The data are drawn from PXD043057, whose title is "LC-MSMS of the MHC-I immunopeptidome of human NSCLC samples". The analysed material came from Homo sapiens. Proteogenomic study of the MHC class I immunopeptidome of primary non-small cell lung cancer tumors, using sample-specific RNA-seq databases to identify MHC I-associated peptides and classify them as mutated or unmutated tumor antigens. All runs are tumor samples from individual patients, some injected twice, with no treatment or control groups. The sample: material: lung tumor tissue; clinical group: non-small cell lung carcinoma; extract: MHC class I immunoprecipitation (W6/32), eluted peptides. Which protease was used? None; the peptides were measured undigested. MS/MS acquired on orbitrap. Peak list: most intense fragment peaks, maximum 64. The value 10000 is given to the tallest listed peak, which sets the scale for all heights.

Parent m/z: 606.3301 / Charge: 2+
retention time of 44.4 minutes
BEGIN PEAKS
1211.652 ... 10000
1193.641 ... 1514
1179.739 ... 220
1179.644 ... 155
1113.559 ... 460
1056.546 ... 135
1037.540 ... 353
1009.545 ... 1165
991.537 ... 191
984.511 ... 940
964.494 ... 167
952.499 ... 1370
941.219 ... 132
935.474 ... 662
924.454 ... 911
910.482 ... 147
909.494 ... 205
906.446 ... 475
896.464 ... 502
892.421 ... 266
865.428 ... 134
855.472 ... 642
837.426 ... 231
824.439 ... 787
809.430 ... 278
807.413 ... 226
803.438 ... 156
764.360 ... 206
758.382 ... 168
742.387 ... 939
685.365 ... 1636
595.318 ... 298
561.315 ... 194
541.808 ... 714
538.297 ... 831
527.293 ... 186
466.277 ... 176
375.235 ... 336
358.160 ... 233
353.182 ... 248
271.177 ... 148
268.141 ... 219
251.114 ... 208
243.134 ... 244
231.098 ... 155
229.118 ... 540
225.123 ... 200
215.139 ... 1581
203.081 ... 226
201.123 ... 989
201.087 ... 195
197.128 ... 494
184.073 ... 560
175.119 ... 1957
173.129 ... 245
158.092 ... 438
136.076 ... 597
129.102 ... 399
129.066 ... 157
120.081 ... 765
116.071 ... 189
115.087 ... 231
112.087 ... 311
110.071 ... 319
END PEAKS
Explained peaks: 175.12: y(1) +R, 375.24: y(3) +SL, 538.30: y(4) +Y, 685.37: y(5) +F, 541.81: y(8)++ +LQR, 243.13: b(2) +EL, 527.29: b(4) +QR, 837.43: b(6) +FY, 924.45: b(7) +S, 1037.54: b(8) +L, 158.09: y(1)-NH3, 271.18: y(2)-NH3, 824.44: y(6)-NH3, 952.50: y(7)-NH3, 225.12: b(2)-H2O, 353.18: b(3)-H2O, 906.45: b(7)-H2O, 215.14: a(2), 809.43: a(6), 896.46: a(7), 1009.55: a(8), 1211.65: prec, 112.09: Imm-R-NH3, 120.08: Imm-F, 136.08: Imm-Y
First choice: ELQRFYSLR
Match confidence: 99%
Modified residues: none | Elemental formula: C55H86N16O15 | Monoisotopic mass: 1210.6459 Da | Share of listed intensity explained: 66% | Cleavages seen: 7 of 8 | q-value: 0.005 | Protein match: Sorting nexin-29 (SNX29, Q8TEQ0) | Protein positions: 98-106 | Protein's organism: Homo sapiens | Residues the ladder does not order: Q3-R4
Probable second peptide in the scan: VEELFERKY [z=2] - 229.12: b(2), 358.16: b(3), 466.28: y(3), 595.32: y(4), 742.39: y(5), 855.47: y(6), 984.51: y(7), 1113.56: y(8)